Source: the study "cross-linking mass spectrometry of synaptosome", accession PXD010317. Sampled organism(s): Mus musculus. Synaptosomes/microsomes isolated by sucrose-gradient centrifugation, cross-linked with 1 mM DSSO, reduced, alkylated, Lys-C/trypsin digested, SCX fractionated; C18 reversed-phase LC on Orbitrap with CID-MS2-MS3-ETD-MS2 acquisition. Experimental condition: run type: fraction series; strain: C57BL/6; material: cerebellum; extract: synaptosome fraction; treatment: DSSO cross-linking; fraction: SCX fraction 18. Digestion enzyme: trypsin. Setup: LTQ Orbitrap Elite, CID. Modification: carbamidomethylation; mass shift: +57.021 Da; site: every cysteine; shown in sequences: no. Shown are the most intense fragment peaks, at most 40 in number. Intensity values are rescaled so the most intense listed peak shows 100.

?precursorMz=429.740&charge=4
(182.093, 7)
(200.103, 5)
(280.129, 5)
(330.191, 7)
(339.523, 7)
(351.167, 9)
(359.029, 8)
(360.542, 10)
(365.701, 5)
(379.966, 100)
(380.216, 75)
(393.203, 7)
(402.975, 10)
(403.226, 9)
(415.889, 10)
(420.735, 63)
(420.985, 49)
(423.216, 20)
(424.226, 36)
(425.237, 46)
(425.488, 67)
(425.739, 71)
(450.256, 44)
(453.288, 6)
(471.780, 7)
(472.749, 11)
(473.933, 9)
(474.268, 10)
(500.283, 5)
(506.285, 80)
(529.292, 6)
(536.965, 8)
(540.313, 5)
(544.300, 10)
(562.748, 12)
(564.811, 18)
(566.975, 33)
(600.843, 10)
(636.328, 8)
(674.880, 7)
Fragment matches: none
Putative peptide: no confident match
Precursor neutral mass: 1714.931 Da